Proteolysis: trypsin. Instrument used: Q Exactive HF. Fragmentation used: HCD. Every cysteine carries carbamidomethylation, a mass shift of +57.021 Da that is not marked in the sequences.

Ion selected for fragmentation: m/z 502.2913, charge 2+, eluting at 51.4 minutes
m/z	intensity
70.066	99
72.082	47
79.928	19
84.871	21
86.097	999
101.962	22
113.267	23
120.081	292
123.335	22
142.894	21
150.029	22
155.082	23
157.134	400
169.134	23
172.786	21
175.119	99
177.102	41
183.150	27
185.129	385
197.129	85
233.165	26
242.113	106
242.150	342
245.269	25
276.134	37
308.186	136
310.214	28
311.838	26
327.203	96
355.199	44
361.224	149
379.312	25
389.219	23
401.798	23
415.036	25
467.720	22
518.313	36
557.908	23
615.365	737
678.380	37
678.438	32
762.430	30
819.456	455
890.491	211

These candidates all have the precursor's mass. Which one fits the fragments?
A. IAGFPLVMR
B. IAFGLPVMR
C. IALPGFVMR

A
Matched b and y ions: 10 for A, 7 for B and 4 for C.

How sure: 0.99
Labelled peaks: 86.10: imm. L/I; 615.37: y(5); 819.46: y(7); 157.13: a(2); 185.13: b(2); 242.15: b(3); 120.08: imm. F; 890.49: y(8); 361.22: a(4); 308.19: y(5)²⁺; 70.07: imm. P; 175.12: y(1); 72.08: imm. V; 276.13: internal-AGF; 518.31: y(4); 762.43: y(6); 310.21: internal-PLV; 389.22: b(4)